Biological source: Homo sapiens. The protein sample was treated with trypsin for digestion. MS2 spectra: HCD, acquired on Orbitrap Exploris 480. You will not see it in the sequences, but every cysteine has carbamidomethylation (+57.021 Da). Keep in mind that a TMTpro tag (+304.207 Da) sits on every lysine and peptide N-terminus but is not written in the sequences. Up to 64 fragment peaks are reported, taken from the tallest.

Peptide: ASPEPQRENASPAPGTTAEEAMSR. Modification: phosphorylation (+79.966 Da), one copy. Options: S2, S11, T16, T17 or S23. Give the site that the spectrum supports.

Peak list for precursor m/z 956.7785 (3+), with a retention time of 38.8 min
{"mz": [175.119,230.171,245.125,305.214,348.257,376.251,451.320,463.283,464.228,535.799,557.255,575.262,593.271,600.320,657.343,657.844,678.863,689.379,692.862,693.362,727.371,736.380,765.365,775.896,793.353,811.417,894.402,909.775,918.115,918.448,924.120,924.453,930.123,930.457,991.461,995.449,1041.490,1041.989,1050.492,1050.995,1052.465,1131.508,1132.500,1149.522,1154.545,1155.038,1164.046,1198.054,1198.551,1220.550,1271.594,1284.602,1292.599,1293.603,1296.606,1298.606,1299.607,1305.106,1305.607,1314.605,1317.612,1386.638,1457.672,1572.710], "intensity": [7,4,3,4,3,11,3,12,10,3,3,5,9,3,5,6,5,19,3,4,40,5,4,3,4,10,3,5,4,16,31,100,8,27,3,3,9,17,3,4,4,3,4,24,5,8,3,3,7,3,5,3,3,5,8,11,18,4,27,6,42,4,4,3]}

Assigned site S11: ASPEPQRENAS[Phospho]PAPGTTAEEAMSR. Putting the modification on S11 matches y10 at 1052.465, y11 at 1149.522 and y13 at 1317.612; putting it on T16 does not. Fits S11, not T17: y10 at 1052.465, y11 at 1149.522 and y13 at 1317.612. Judged by b2 at 463.283, b9^2 at 657.343 and b4 at 689.379, the fit is to S11 and not to S2.

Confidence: high, 99%
Assigned peaks:
175.119 y1
245.125 y2-NH3
305.214 cleaved tag
348.257 a1
376.251 b1
463.283 b2
464.228 y4
535.799 b7^2
557.255 PGTTAE internal
575.262 y11^2
593.271 y5
600.320 b8^2
657.343 b9^2
657.844 b9^2 iso1
689.379 b4
692.862 b10^2
693.362 b10^2 iso1
727.371 b11-H3PO4^2
775.896 b12-H3PO4^2
793.353 y7
811.417 b13-H3PO4^2
894.402 y8
924.120 prec-H3PO4^3
995.449 y9
1041.490 y20-H3PO4^2
1041.989 y20-H3PO4^2 iso1
1052.465 y10
1131.508 y11-H2O
1132.500 y11-NH3
1149.522 y11
1154.545 y22-H3PO4^2
1155.038 y22-H3PO4^2 iso1
1198.054 y23-H3PO4^2
1198.551 y23-H3PO4^2 iso1
1220.550 y12
1298.606 b23-H3PO4^2
1299.607 y13-H2O
1317.612 y13
1386.638 y14-H3PO4
1457.672 y15-H3PO4